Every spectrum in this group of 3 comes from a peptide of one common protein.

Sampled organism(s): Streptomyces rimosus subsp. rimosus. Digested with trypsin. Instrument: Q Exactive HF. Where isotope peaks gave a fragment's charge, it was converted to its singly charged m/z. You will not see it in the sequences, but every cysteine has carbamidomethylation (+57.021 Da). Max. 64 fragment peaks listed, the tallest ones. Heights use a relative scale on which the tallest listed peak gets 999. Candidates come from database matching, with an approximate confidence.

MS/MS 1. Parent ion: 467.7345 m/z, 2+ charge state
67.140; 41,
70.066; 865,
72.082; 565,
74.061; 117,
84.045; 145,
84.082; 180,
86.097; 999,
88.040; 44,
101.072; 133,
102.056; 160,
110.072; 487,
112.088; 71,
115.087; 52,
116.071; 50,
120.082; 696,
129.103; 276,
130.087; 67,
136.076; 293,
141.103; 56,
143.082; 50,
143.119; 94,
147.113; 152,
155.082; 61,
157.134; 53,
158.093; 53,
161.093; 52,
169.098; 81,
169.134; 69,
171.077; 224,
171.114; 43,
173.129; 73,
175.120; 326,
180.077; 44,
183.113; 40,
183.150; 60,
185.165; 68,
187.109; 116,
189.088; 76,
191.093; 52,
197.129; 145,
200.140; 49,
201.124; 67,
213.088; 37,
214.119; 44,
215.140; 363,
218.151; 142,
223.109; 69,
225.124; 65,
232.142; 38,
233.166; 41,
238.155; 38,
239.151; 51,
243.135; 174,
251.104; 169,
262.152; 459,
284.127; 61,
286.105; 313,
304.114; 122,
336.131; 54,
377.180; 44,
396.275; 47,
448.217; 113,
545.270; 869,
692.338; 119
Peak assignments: imm L/I (86.097) | y5 (545.270) | imm P (70.066) | imm F (120.082) | y2 (262.152) | a2 (215.140) | y1 (175.120) | b2 (243.135) | a1 (102.056) | imm E-H2O (84.045) | y6 (692.338) | y4 (448.217) | int PA (169.098) | imm R-NH3 (112.088) | b2-H2O (225.124) | int PAD (284.127) | int PA-CO (141.103) | y1-NH3 (158.093) | y3 (377.180) | imm D (88.040)
Ranking:
1. ELFPADSR | very high

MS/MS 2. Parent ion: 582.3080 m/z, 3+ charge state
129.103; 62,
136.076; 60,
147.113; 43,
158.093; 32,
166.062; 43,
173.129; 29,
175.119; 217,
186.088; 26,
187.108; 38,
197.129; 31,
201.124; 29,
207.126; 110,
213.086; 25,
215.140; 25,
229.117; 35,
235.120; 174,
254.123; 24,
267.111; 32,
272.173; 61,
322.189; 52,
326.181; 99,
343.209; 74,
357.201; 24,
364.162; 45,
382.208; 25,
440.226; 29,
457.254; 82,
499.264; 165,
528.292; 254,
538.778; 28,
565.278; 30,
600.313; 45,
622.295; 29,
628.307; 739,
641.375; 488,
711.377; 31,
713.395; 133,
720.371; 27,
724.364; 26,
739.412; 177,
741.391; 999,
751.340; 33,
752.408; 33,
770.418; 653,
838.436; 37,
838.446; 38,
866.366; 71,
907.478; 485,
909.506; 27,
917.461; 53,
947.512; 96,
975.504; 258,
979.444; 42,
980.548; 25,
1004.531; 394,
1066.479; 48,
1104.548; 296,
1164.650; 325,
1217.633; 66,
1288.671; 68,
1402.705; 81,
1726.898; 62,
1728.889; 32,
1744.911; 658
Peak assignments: b6 (741.391) | b5 (628.307) | parent (1744.911) | y7 (770.418) | y6 (641.375) | y8 (907.478) | y9 (1004.531) | b9 (1104.548) | b8 (975.504) | y5 (528.292) | y1 (175.119) | int PH (235.120) | b4 (499.264) | a6 (713.395) | int PH-CO (207.126) | y3-NH3 (326.181) | a8 (947.512) | y4 (457.254) | b12 (1402.705) | y3 (343.209) | b11 (1288.671) | b10 (1217.633) | int PHE (364.162) | b10-H2O 2+ (600.313) | b7 (838.446) | int LD (229.117) | y7-H2O (752.408) | y1-NH3 (158.093) | int HE (267.111) | int LD-CO (201.124) | y4-NH3 (440.226) | b6-NH3 (724.364) | int AN (186.088) | b2-NH3 (254.123)
Ranking:
1. NRLDEIPHELANPAR | very high

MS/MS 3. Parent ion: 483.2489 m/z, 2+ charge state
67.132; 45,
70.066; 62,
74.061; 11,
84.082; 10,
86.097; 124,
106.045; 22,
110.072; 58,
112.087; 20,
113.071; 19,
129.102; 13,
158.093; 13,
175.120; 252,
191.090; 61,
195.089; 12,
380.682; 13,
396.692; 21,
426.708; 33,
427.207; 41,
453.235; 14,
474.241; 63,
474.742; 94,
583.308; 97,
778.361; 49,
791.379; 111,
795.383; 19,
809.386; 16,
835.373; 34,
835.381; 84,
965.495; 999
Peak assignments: parent (965.495) | y1 (175.120) | imm L/I (86.097) | b7 (791.379) | y4 (583.308) | parent-NH3 2+ (474.742) | y7-NH3 (835.381) | parent-H2O 2+ (474.241) | imm P (70.066) | imm H (110.072) | y6-NH3 (778.361) | y3 (427.207) | y7 2+ (426.708) | imm R-NH3 (112.087) | y6 (795.383) | y1-NH3 (158.093)
Ranking:
1. IGPDRHDR | very high

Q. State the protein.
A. Peptidase M16 inactive domain protein (SRIMR7_10005, A0ABY3YWU7).

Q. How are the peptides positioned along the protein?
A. NRLDEIPHELANPAR (148-162), ELFPADSR (171-178), IGPDRHDR (274-281).

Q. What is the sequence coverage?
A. The sequence coverage is 31 of 463 residues, equal to 7%.